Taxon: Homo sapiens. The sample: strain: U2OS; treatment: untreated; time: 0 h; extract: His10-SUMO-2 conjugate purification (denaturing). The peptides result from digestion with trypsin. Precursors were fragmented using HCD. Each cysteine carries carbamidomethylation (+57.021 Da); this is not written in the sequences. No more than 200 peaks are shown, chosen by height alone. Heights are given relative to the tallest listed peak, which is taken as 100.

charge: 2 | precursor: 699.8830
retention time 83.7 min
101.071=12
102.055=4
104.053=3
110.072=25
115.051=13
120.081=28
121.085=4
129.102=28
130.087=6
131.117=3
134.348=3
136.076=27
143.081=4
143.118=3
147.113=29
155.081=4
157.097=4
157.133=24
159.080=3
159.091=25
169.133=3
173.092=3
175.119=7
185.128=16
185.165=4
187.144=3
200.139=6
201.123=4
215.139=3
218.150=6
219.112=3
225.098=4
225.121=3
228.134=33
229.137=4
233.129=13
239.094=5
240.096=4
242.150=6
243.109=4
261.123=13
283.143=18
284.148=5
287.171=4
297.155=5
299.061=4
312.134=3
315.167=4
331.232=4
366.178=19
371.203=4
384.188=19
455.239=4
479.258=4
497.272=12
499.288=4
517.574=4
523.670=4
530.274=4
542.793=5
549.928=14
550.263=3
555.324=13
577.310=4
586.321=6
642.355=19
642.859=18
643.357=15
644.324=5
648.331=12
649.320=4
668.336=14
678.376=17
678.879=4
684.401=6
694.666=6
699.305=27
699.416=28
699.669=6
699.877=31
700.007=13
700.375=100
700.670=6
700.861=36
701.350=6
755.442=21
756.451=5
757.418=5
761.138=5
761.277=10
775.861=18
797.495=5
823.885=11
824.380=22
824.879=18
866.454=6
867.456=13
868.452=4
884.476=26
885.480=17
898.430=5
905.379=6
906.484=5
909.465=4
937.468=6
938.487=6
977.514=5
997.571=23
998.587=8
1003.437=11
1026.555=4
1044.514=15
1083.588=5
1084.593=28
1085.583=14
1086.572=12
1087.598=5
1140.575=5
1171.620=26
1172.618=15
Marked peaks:
m/z 147.113: y1 +K
m/z 218.150: y2 +A
m/z 331.232: y3 +L
m/z 555.324: y5 +SH
m/z 642.355: y6 +S
m/z 755.442: y7 +L
m/z 884.476: y8 +E
m/z 997.571: y9 +L
m/z 499.288: y9^2
m/z 1084.593: y10 +S
m/z 542.793: y10^2
m/z 1171.620: y11 +S
m/z 586.321: y11^2
m/z 115.051: b1 +(carb)-A
m/z 228.134: b2 +L
m/z 315.167: b3 +S
m/z 644.324: b6 +SLE
m/z 757.418: b7 +L
m/z 129.102: y1-H2O
m/z 130.087: y1-NH3
m/z 201.123: y2-NH3
m/z 867.456: y8-NH3
m/z 577.310: y11-H2O^2
m/z 297.155: b3-H2O
m/z 384.188: b4-H2O
m/z 497.272: b5-H2O
m/z 200.139: a2
m/z 287.171: a3
m/z 102.055: immonium E
m/z 110.072: immonium H
m/z 229.137: b2+i
m/z 643.357: y6+i
m/z 756.451: y7+i
m/z 868.452: y8-NH3+i
m/z 885.480: y8+i
m/z 1172.618: y11+i
Possible sequences:
1. (carb)-ALSSLELSSHLAK (prob. 99%)
Modifications: carbamylation on the N-terminus; Mass error: +0.0 ppm; Cleavages seen: 11 of 12; From protein: Condensin complex subunit 3 (NCAPG, Q9BPX3); Position in protein: 853-865; Organism: Homo sapiens; Measured neutral mass: 1397.751 Da; Residues the ladder does not order: S9-H10